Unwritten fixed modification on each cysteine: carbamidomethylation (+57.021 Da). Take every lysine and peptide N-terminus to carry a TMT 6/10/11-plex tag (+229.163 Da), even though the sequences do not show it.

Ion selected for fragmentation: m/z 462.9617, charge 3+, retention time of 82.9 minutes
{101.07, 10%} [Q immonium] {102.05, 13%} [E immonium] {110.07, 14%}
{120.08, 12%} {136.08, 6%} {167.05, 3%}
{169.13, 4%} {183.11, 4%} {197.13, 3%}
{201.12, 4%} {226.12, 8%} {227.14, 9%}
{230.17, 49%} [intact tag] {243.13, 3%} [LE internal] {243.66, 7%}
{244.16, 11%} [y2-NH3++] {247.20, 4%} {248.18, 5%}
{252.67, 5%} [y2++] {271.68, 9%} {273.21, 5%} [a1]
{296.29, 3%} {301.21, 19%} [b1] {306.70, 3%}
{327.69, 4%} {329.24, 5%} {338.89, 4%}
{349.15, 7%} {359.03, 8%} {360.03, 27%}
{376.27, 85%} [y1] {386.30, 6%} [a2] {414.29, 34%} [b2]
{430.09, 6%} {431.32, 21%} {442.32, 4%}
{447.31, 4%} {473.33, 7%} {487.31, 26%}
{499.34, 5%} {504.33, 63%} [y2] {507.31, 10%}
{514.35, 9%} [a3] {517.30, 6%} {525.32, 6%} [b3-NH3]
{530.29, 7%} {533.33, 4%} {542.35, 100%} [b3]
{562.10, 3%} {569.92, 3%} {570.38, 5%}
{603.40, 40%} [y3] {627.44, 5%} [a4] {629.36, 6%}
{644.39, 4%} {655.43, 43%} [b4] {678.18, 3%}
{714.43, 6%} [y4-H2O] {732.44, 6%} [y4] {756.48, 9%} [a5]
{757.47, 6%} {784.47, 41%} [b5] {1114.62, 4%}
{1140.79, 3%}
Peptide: ALQLEVQK
Probability: 0.99
Other candidates: none close
PTMs: only the fixed ones; Theoretical neutral mass: 1385.8648 Da; Precursor error: -1.1 ppm; Intensity explained: 66%; Backbone bonds with an ion: 7 of 7; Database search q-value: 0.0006; Protein match: Ribosome receptor lysine/proline rich domain-containing protein (KTN1, A0ABI7YLP5); Protein positions: 709-716; Species: Felis catus; Order taken from the database: none

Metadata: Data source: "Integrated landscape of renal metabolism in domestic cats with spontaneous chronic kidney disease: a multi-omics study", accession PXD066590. The specimen is from Felis catus. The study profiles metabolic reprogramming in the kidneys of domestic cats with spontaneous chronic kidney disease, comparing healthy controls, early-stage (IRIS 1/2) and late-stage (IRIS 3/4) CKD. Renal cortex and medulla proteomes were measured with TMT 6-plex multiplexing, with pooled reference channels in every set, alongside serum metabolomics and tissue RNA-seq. The sample: material: kidney cortex. Protease: trypsin. MS/MS acquired on Orbitrap Fusion Lumos.